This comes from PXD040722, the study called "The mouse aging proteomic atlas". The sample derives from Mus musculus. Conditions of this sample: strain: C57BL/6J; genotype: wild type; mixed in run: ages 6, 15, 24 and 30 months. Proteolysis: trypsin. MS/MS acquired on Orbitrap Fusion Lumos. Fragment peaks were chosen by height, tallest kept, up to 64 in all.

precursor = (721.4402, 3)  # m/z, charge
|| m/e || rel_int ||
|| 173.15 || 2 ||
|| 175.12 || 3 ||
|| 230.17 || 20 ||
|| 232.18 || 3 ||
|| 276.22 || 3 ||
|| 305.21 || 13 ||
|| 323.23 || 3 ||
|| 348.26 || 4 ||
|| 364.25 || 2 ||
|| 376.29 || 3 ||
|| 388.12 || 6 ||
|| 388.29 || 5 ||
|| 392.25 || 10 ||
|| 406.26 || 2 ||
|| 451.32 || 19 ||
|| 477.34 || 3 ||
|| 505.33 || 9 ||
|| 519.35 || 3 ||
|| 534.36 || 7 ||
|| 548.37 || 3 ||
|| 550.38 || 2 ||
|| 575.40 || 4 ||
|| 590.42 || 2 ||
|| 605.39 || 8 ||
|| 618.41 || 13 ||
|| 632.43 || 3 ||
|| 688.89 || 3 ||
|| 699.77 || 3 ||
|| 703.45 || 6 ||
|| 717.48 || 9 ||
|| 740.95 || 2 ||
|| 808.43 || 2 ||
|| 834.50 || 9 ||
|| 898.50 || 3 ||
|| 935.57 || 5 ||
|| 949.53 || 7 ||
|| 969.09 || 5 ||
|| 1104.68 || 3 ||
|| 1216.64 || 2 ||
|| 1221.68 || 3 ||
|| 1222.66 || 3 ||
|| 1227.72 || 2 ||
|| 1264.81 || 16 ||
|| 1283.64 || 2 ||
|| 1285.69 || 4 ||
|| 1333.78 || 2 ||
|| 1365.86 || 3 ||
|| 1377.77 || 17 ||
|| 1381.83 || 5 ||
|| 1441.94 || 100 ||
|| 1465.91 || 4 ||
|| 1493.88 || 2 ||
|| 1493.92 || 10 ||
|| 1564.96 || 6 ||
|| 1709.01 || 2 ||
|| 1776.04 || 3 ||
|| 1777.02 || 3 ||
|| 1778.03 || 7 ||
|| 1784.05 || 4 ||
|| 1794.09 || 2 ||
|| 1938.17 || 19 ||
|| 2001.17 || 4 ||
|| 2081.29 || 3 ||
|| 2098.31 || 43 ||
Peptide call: [TMTpro]-SILVK[TMTpro]DTQAM[Oxidation]K[TMTpro]
Posterior probability: 99%
Close rivals: -
Modifications: a TMTpro tag on the N-terminus, a TMTpro tag on K5, oxidation on M10 and a TMTpro tag on K11; Mass error: +1.2 ppm; Matched intensity: 33%; Observed mass: 2161.299 Da; Order taken from the database: none
Peak assignments: 305.21 is cleaved tag, 364.25 is a1, 392.25 is b1, 451.32 is y1, 477.34 is a2, 505.33 is b2, 534.36 is y2-64, 575.40 is b5^2+, 590.42 is a3, 605.39 is y3-64, 618.41 is b3, 717.48 is b4, 834.50 is y5-64, 898.50 is y5, 949.53 is y6-64, 1264.81 is b6, 1365.86 is b7, 1381.83 is y7-64, 1493.92 is b8, 1564.96 is b9